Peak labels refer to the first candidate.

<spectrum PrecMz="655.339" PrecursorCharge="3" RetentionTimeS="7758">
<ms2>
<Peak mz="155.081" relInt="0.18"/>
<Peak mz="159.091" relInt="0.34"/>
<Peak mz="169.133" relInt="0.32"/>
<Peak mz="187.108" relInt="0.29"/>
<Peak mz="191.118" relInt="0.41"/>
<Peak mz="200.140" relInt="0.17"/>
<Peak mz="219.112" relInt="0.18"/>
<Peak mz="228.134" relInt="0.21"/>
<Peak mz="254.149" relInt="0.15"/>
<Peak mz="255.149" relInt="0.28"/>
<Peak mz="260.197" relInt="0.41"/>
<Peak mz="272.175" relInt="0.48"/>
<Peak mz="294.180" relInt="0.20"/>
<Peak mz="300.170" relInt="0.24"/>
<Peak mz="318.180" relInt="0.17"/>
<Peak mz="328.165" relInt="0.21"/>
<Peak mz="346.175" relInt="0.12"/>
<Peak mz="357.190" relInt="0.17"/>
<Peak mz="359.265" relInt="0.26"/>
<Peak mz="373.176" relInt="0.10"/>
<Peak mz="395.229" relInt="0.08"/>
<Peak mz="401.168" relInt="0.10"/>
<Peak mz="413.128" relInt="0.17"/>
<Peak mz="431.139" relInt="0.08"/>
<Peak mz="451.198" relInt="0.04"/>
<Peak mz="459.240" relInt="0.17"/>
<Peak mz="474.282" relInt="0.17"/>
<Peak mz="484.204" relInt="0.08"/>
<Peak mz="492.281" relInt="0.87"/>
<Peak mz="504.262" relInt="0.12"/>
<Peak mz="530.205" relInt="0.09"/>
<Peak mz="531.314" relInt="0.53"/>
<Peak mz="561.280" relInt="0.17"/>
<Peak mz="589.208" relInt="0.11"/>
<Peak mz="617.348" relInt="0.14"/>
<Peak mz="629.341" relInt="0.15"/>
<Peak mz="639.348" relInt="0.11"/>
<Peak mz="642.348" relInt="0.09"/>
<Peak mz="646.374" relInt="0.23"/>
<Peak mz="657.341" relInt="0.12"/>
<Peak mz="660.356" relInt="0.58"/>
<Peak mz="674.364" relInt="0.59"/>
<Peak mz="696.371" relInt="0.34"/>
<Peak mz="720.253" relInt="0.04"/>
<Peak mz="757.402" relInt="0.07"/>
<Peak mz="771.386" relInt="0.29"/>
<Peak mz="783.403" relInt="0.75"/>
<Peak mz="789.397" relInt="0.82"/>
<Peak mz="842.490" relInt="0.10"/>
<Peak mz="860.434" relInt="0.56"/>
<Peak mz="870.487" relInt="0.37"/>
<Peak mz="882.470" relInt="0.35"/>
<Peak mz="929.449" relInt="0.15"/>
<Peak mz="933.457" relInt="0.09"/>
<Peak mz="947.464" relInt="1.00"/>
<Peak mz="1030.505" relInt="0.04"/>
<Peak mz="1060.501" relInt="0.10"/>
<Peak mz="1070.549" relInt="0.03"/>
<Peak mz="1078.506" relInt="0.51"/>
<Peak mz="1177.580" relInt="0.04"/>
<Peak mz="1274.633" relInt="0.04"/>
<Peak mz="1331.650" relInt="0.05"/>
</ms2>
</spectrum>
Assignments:
m/z 260.197: y2
m/z 359.265: y3
m/z 531.314: y5
m/z 660.356: y6
m/z 789.397: y7
m/z 860.434: y8
m/z 947.464: y9
m/z 300.170: b2
m/z 357.190: b3
m/z 504.262: b4
m/z 617.348: b5
m/z 674.364: b6
m/z 870.487: b8
m/z 642.348: y6-H2O
m/z 771.386: y7-H2O
m/z 929.449: y9-H2O
m/z 1030.505: y10-CH4SO
m/z 272.175: a2
m/z 646.374: a6
m/z 842.490: a8
m/z 155.081: internal GP
m/z 254.149: internal GPV
m/z 318.180: internal LGF
m/z 401.168: internal EGDV
m/z 431.139: internal EEGD
m/z 159.091: immonium W
Match: WLGFLGPVM(+15.99)SAEEGDVIK (prob. 75%); or WLGFLGP(+15.99)VMSAEEGDVIK (prob. 15%)
Species: Salmo salar; Observed mass: 1962.995 Da

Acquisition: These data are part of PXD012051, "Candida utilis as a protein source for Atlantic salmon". Derived from Salmo salar. The sample: material: blood plasma. Digestion protease: trypsin. The experiment used Q Exactive as its mass spectrometer.